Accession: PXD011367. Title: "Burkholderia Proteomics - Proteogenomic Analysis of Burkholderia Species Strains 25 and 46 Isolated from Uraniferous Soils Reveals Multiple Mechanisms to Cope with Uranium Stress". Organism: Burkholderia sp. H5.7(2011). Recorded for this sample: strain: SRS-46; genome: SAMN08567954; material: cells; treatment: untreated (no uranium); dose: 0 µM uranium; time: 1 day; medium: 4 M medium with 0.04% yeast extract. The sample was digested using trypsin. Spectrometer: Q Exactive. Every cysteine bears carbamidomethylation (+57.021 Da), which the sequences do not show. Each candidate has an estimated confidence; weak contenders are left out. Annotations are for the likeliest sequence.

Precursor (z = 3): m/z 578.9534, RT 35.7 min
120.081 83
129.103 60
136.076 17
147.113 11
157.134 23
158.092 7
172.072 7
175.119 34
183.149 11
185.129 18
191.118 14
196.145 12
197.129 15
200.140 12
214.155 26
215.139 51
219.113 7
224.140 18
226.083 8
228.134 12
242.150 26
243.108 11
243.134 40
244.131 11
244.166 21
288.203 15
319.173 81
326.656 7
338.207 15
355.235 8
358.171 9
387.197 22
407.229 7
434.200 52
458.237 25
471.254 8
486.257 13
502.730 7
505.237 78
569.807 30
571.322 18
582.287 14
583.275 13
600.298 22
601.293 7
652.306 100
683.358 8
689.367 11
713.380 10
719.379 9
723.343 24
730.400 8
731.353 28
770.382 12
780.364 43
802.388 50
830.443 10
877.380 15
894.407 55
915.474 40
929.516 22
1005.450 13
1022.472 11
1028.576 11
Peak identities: immonium F (120.08), y1-NH3 (158.09), NG internal (172.07), y1 (175.12), AF-CO internal (191.12), NL-CO internal (200.14), a2 (215.14), AF internal (219.11), NL internal (228.13), QN internal (243.11), b2 (243.13), SGV internal (244.13), y3 (319.17), y6 2+ (326.66), SGVN internal (358.17), y4 (434.20), b5 (486.26), y10-H2O 2+ (502.73), y5 (505.24), b6-H2O (582.29), b6-NH3 (583.28), b6 (600.30), y6 (652.31), b7 (713.38), y7 (723.34), y8 (780.36), y9-NH3 (877.38), y9 (894.41), y10 (1022.47)
Putative IDs:
1. LESGVNLQNGAFADSGR	0.99
PTMs: none; Monoisotopic mass: 1733.8333 Da; Explained intensity: 57%; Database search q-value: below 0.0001; Measured neutral mass: 1733.838 Da; Order not fixed by the main ion series: L1-E2, S3-V5, S15-G16
Another precursor seems to contribute: QLIACLAPDR/2 at m/z 578.81, with b2 (242.15), b3 (355.24), y3 (387.20), y4 (458.24), y5 (571.32), y6 (731.35), y7 (802.39), y8 (915.47)